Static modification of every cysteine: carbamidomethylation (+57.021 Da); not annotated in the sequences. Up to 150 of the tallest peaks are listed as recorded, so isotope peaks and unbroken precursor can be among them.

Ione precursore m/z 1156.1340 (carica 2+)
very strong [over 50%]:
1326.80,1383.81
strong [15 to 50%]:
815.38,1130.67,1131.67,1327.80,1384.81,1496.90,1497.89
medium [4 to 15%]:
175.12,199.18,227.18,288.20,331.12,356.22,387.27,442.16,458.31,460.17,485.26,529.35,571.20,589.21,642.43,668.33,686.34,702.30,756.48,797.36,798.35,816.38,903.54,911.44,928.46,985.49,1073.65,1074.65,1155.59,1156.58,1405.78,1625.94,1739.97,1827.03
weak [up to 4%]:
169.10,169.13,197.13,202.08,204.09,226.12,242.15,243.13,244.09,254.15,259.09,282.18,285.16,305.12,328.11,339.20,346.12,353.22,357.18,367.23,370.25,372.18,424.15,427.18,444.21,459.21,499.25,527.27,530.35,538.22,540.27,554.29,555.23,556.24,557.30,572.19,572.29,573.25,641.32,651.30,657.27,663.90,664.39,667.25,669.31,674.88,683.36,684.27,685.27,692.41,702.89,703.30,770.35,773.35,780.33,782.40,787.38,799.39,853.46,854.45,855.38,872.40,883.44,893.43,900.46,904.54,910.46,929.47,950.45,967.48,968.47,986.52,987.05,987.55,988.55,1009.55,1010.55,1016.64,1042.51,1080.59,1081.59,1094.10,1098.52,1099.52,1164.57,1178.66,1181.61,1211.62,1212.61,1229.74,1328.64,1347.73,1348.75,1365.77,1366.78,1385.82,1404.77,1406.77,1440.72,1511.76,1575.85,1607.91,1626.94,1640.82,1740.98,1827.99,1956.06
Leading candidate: LIEESNELGPVGGIFNLAAVLR 0.99
Modifications: none
Molecular formula: C104H171N27O32
Theoretical neutral mass: 2310.2583 Da
Error: -2.1 ppm
Bond coverage: 19 of 21
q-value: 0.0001
Protein: Fatty acid synthase (PSYICH_LOCUS15116, A0A9P0DBQ1)
Location: 1845-1866
Species: Psylliodes chrysocephalus
Measured neutral mass: 2310.253 Da
Assigned peaks: y14 1383.81, y13 1326.80, y11 1130.67, y14 M+1 1384.81, y15 1496.90, y13 M+1 1327.80, b7 815.38, y15 M+1 1497.89, y11 M+1 1131.67, y8 903.54, y2 288.20, y10 1073.65, y4 458.31, y5 529.35, b7-NH3 798.35, y1 175.12, y16 1625.94, a2 199.18, y3 387.27, b2 227.18, y7 756.48, b3 356.22, b4 485.26, b8 928.46, b6 686.34, y17 1739.97, b7 M+1 816.38, b7-H2O 797.36, y18 1827.03, int. EESN 460.17, int. ESN 331.12, y6 642.43, b9 985.49, b6-H2O 668.33, b8-NH3 911.44, y10 M+1 1074.65, int. SNEL 444.21, y8 M+1 904.54, y16 M+1 1626.94, b6-NH3 669.31, y17 M+1 1740.98, int. NEL 357.18, int. EE 259.09, a7 787.38, int. IEE 372.18, b5 572.29, int. IE 243.13, y12 1229.74, b8-H2O 910.46, int. NE 244.09, b8 M+1 929.47, int. SN 202.08, int. EES-H2O 328.11, y13 2+ 663.90, y14 M+2 1385.82, y14-NH3 1366.78, y14 2+ 692.41, b9-H2O 967.48, b11 1181.61, int. EES 346.12, y19 1956.06, y3-NH3 370.25, b9-NH3 968.47, b11-NH3 1164.57, int. IEES 459.21, int. AAV 242.15, int. GPV 254.15, a8 900.46, y5 M+1 530.35, int. PV-CO 169.13, int. PV 197.13, int. LGPV 367.23

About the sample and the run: Organism(s): Psylliodes chrysocephalus. Conditions of this sample: material: whole body, adult females (pool of 4). Digest: trypsin. The instrument in this experiment was Q Exactive; ions were fragmented by HCD.